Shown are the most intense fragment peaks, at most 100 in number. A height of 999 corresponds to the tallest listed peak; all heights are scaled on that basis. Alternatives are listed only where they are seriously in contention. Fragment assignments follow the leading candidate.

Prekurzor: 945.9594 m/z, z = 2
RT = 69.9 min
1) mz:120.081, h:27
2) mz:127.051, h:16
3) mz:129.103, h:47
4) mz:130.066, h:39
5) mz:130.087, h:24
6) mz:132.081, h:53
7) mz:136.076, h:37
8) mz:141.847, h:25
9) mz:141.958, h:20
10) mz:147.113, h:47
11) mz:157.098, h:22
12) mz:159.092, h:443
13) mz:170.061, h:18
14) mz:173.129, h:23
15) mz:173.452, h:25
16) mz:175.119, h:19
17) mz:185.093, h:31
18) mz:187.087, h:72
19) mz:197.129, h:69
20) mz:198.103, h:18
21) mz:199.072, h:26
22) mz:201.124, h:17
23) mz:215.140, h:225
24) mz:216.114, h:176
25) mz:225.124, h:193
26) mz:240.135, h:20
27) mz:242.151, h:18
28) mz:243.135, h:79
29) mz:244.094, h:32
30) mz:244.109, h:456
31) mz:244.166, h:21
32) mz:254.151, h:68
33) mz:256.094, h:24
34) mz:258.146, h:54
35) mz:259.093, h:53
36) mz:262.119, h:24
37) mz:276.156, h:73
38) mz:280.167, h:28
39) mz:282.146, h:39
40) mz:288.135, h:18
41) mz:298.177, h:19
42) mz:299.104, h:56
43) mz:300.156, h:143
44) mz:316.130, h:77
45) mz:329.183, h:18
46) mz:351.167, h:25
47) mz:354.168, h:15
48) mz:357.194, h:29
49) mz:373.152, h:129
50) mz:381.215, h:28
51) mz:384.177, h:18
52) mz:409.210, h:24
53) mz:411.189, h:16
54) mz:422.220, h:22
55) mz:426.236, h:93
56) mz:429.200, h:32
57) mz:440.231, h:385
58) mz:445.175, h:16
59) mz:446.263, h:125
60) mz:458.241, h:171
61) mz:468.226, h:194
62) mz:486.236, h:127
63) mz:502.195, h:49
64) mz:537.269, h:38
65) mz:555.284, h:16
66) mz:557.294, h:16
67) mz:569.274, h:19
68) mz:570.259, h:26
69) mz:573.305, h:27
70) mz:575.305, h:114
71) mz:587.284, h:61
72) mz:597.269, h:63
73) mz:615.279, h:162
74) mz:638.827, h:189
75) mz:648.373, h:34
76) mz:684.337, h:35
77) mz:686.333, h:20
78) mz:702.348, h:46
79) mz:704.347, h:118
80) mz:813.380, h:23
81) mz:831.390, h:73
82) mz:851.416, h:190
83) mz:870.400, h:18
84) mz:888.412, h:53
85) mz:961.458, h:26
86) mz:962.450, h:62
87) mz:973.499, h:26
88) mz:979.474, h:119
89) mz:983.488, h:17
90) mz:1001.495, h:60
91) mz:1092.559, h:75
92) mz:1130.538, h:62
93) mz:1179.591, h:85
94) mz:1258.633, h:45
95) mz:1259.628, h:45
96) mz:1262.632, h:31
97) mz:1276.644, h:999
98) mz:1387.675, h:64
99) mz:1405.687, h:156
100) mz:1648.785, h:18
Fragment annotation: y1 +K = 147.113, y2 +E = 276.156, y4 +GI = 446.263, y5 +E = 575.305, y6 +E = 704.347, y7 +F = 851.416, y8 +Q = 979.474, y9 +L = 1092.559, y10 +S = 1179.591, y11 +P = 1276.644, y11 2+ = 638.827, y12 +E = 1405.687, y14 +GW = 1648.785, b2 +EL = 243.135, b3 +G = 300.156, b4 +W = 486.236, b5 +E = 615.279, y1-H2O = 129.103, y1-NH3 = 130.087, y2-H2O = 258.146, y5-H2O = 557.294, y6-H2O = 686.333, y8-H2O = 961.458, y8-NH3 = 962.450, y11-H2O = 1258.633, y11-NH3 = 1259.628, y12-H2O = 1387.675, b2-H2O = 225.124, b3-H2O = 282.146, b4-H2O = 468.226, b5-H2O = 597.269, a2 = 215.140, a4 = 458.241, a5 = 587.284, int(PS-CO) = 157.098, int(SL-CO) = 173.129, int(PS) = 185.093, int(SL) = 201.124, int(GW-CO) = 216.114, int(LQ) = 242.151, int(GW) = 244.109, int(EE) = 259.093, int(PSL-H2O) = 280.167, int(WE-CO) = 288.135, int(PSL) = 298.177, int(WE) = 316.130, int(SLQ) = 329.183, int(LGW) = 357.194, int(GWE) = 373.152, int(PSLQ) = 426.236, int(EEGI) = 429.200, int(PSLQF) = 573.305, int(PSLQFE) = 702.348, immonium F = 120.081, immonium W = 159.092
Possible sequences: {"ELGWEPSLQFEEGIEK": "75%", "ELGWEPSLQFEEGLEK": "25%"}

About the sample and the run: Conditions of this sample: organism: mouse cecal microbiota; treatment: 100% U-13C glucose labelling; medium: deoxygenated M9 medium with 0.3 g/L sodium thioglycolate; setting: anaerobic incubation. Digest: trypsin. Tandem mass spectra were obtained on Orbitrap Fusion Lumos by means of HCD fragmentation.